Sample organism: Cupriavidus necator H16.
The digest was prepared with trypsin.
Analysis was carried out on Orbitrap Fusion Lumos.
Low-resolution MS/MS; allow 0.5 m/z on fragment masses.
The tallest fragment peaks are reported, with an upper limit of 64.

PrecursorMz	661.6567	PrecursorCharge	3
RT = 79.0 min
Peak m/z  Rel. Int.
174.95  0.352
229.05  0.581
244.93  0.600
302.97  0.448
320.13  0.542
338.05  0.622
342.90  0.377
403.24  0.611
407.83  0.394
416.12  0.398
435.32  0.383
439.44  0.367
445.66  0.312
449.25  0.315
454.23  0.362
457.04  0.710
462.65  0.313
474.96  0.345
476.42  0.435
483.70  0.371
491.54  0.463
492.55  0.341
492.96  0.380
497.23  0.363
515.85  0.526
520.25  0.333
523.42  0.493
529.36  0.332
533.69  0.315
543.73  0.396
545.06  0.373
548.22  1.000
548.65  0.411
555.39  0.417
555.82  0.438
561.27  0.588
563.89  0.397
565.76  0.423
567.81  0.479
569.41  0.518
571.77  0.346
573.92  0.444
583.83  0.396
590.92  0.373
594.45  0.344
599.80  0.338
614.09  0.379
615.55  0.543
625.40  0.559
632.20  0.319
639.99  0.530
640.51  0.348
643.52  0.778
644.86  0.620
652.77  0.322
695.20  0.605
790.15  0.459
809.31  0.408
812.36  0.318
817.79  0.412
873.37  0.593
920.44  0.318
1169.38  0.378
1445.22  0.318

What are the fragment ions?
174.95 y1, 338.05 y2, 548.22 y4, 695.20 y5, 533.69 y9++, 817.79 y14++, 614.09 b6, 644.86 b13++

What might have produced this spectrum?
SGGFHKVGFEGGQM[+15.9949]PLYR, probability 99%

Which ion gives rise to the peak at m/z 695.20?
It is y5 at m/z 695.20: the last 5 residues (MPLYR), charge 1+.